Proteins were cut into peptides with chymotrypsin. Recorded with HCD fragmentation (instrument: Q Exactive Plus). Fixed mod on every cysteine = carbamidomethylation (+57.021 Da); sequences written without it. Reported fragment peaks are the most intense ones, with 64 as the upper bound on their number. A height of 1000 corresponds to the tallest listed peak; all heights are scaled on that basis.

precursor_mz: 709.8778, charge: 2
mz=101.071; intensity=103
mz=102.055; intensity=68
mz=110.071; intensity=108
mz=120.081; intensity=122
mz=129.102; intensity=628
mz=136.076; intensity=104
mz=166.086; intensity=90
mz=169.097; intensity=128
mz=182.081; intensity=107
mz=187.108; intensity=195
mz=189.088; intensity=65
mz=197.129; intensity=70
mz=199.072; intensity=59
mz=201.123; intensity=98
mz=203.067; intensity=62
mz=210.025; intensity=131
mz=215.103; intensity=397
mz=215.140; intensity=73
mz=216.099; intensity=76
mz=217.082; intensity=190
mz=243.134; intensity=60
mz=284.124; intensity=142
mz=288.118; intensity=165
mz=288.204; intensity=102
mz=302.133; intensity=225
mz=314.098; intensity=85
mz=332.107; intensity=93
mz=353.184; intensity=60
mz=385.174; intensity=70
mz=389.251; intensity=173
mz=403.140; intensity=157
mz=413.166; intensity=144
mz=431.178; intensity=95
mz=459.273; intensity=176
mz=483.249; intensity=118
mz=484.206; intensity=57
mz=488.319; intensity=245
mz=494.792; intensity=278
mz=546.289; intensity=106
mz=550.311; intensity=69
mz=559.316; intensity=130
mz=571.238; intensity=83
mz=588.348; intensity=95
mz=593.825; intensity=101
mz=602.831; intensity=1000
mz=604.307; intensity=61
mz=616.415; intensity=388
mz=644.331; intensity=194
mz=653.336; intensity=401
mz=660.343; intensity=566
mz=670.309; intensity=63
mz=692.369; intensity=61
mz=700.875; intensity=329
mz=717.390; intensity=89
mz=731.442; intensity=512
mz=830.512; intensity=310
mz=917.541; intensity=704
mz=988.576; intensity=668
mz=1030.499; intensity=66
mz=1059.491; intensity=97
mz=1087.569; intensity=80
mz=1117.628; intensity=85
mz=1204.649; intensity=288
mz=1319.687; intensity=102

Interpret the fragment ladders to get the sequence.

The precursor's neutral mass is 1417.741 Da, given m/z 709.8778 and charge 2+.

The y series goes from the C-terminus, and its starting value is water plus a proton (19.018):
y2 288.204: +269.186 = tentatively L/I + R, order unknown
y3 389.251: +101.047 = T
y4 488.319: +99.068 = V
y5 616.415: +128.096 = K
y6 731.442: +115.027 = D
y7 830.512: +99.070 = V
y8 917.541: +87.029 = S
y9 988.576: +71.035 = A
y10 1117.628: +129.052 = E
y11 1204.649: +87.021 = S
y12 1319.687: +115.038 = D
Interval from the last y ion to the full peptide (MH+): 99.06 = V

We read the b series from the N-terminus, starting from a proton (1.007):
b2 215.103: +214.096 = tentatively D + V, order unknown
b3 302.133: +87.030 = S
b4 431.178: +129.045 = E
b(n) 1030.499: +599.321 = residues not identified by this step
Gap from the last b ion to MH+ - H2O: 370.24 = residues not identified by this step

Partial sequence: VDSEASVDKVT<269.186>.

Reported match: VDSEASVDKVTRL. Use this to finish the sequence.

The gap of 269.186 is RL, calculated 269.185.
The whole peptide comes to 1417.741 Da, against 1417.741 measured.

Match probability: 0.99
Peak identities: imm(E) 102.055 | a2 187.108 | int(SE-CO) 189.088 | int(SE-H2O) 199.072 | int(VT) 201.123 | int(DS) 203.067 | b2 215.103 | int(SE) 217.082 | b3-H2O 284.124 | int(SEA) 288.118 | y2 288.204 | b3 302.133 | int(DSE-H2O) 314.098 | int(DSE) 332.107 | y3 389.251 | b4-H2O 413.166 | b4 431.178 | y8^2 459.273 | b5-H2O 484.206 | y4 488.319 | y9^2 494.792 | y10-H2O^2 550.311 | y10^2 559.316 | b6-H2O 571.238 | y11-H2O^2 593.825 | y11^2 602.831 | y5 616.415 | b12^2 644.331 | y12^2 660.343 | b7-H2O 670.309 | precursor-H2O^2 700.875 | y6 731.442 | y7 830.512 | y8 917.541 | y9 988.576 | b10 1030.499 | y10 1117.628 | y11 1204.649 | y12 1319.687